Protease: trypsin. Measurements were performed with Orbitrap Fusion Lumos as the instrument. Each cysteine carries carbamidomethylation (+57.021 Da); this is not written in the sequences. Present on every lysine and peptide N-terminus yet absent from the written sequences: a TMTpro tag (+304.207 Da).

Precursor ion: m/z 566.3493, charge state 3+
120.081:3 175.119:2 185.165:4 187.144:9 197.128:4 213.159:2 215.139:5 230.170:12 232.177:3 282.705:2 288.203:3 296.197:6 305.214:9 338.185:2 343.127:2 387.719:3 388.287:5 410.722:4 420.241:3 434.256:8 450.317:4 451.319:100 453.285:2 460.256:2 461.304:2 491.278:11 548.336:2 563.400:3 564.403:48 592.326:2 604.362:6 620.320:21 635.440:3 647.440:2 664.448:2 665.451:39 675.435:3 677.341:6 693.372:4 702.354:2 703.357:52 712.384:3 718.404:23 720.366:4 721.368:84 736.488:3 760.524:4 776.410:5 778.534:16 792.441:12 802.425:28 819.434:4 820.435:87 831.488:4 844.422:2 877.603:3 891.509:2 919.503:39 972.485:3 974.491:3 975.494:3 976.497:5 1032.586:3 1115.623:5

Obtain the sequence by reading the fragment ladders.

The precursor ion (m/z 566.3493, charge 3+) has a neutral mass of 1696.026 Da.

Start at 19.018 (water plus a proton) and follow the y series from the C-terminus:
y1 451.319: +432.301 = K(+304.21)
y2 564.403: +113.084 = L/I
y3 665.451: +101.048 = T
y4 778.534: +113.083 = L/I
y5 877.603: +99.069 = V
Mass difference, last y ion to MH+: 819.43 = an unassigned stretch

Beginning at a proton (1.007), read the b ions from the N-terminus:
b1 434.256: +433.249 = E with the terminal +304.21
b2 491.278: +57.022 = G
b3 620.320: +129.042 = E
b4 721.368: +101.048 = T
b5 820.435: +99.067 = V
b6 919.503: +99.068 = V
b7 1032.586: +113.083 = L/I
Mass difference, last b ion to MH+ minus H2O: 646.44 = an unassigned stretch

The peptide in the match is EGETVVLTLK, at 1696.027 Da by calculation. Note that the steps do not separate L from I.

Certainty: 0.99
Fragment annotation:
451.319 → y1
564.403 → y2
282.705 → y2(2+)
665.451 → y3
778.534 → y4
877.603 → y5
434.256 → b1
491.278 → b2
620.320 → b3
721.368 → b4
820.435 → b5
919.503 → b6
1032.586 → b7
647.440 → y3-H2O
760.524 → y4-H2O
703.357 → b4-H2O
802.425 → b5-H2O
1115.623 → b8-H2O
592.326 → a3
693.372 → a4
792.441 → a5
891.509 → a6
185.165 → internal VL-CO
187.144 → internal LT-CO
197.128 → internal LT-H2O
213.159 → internal VL
215.139 → internal LT
305.214 → tag ion